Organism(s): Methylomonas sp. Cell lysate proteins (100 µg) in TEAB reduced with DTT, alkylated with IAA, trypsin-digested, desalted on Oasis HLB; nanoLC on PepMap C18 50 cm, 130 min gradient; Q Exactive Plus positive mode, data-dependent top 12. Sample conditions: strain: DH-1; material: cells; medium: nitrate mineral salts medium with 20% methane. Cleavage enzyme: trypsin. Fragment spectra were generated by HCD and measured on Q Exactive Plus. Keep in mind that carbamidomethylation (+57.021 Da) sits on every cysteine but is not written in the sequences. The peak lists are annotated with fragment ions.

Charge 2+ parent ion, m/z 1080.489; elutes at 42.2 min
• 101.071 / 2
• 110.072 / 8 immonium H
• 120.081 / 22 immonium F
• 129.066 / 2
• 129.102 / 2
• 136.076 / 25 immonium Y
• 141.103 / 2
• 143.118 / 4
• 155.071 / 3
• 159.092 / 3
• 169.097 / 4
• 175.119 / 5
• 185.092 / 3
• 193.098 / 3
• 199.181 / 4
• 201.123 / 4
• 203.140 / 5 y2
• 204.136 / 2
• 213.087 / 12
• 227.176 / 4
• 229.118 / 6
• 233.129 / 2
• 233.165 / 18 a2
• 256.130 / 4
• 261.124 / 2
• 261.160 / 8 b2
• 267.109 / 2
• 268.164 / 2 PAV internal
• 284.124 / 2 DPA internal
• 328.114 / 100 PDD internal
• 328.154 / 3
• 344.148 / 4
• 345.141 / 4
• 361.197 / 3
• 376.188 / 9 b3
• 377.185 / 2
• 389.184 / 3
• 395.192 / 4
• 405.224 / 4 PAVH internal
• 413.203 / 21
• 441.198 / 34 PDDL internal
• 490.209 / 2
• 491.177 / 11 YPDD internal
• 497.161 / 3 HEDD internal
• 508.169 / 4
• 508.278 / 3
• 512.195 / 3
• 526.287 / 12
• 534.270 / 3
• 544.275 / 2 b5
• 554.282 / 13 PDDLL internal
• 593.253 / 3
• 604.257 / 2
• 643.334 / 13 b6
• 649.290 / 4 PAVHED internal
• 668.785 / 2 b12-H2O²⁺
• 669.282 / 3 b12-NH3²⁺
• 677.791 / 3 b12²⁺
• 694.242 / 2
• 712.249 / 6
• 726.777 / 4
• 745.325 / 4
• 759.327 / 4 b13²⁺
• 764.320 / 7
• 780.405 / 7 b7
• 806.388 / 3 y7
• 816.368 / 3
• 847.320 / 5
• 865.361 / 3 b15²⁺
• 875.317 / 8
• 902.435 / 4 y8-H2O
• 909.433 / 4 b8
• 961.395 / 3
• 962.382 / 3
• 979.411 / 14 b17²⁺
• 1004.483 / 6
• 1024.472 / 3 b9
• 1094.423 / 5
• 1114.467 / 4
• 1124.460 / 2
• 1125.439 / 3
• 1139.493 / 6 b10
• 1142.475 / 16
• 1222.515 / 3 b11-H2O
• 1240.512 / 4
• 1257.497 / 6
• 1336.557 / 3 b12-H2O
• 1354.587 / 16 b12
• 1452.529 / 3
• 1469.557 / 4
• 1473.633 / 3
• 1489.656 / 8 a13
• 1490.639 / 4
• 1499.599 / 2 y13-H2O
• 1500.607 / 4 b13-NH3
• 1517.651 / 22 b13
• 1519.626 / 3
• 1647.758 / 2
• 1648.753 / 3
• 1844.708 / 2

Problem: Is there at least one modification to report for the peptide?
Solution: No, there is none to report.

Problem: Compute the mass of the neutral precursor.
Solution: Applying (m/z − 1.00728) × 2 yields 2158.963 Da.

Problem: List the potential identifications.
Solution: FLDPAVHEDDTNYPDDLLA 99%

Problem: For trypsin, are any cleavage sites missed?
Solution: Count: 0.